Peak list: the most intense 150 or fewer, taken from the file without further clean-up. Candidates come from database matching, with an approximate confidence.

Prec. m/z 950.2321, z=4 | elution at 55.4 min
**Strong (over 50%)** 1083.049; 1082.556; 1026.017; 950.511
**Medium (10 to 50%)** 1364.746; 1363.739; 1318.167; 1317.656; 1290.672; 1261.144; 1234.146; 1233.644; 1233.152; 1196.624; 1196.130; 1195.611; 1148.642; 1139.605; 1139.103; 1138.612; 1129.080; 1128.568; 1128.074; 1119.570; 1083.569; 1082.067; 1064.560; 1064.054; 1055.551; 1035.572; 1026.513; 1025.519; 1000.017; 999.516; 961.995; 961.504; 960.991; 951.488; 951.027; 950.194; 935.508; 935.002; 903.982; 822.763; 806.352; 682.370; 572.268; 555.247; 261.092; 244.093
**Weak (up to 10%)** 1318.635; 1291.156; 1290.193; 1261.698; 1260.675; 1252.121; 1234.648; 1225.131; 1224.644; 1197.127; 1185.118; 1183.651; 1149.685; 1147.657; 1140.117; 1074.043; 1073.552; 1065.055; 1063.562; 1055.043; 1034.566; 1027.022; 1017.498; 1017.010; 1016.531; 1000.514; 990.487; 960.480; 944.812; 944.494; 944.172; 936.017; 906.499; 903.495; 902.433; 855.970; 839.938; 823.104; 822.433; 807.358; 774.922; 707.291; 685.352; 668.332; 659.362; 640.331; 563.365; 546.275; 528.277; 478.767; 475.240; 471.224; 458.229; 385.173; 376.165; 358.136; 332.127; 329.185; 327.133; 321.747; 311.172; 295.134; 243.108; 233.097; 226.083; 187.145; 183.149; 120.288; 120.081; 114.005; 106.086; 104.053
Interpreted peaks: {"104.053": "imm M", "120.081": "imm F", "233.097": "a2", "261.092": "b2", "332.127": "b3", "475.240": "int. PFMV", "659.362": "int. PFMVLA", "682.370": "y11^2+", "707.291": "b6", "806.352": "b7", "807.358": "b7 isotope", "822.433": "y21^3+", "822.763": "y21^3+ isotope", "823.104": "y21^3+ 2nd isotope", "855.970": "y14^2+", "906.499": "y15^2+", "935.002": "y16^2+", "935.508": "y16^2+ isotope", "936.017": "y16^2+ 2nd isotope", "960.480": "y25^3+", "990.487": "b9", "999.516": "y17^2+", "1000.017": "y17^2+ isotope", "1000.514": "y17^2+ 2nd isotope", "1055.043": "y18-17^2+", "1055.551": "y18-17^2+ isotope", "1063.562": "y18^2+", "1119.570": "y19-17^2+", "1128.074": "y19^2+", "1128.568": "y19^2+ isotope", "1129.080": "y19^2+ 2nd isotope", "1224.644": "y21-17^2+", "1233.152": "y21^2+", "1233.644": "y21^2+ isotope", "1234.146": "y21^2+ 2nd isotope", "1234.648": "y21^2+ 3rd isotope", "1363.739": "y11", "1364.746": "y11 isotope"}
Best match: MEAPFMVLATQNPIEQEGTYALPEAQLDRFLFK 90%
PTMs: none
Molecular formula: C173H265N41O51S2
Theoretical neutral mass: 3796.8845 Da
Share of listed intensity explained: 30%
Bond coverage: 14 of 32
Protein match: ATPase associated with various cellular activities AAA_3 (Celly_0211, F0RGM1)
Neutral mass: 3796.899 Da
Residues whose order the peaks leave open: M1-E2, P4-M6, T10-N12, P13-I14, Y20-L22, P23-K33

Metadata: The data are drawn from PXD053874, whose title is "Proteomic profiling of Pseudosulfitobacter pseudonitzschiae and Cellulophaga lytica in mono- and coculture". Species in the dataset: Cellulophaga lytica and Pseudosulfitobacter pseudonitzschiae. Conditions of this sample: material: cells from agar colonies; medium: RMAR agar (1.2% agar). The sample was digested using trypsin. Data were collected with HCD fragmentation on Orbitrap Exploris 480.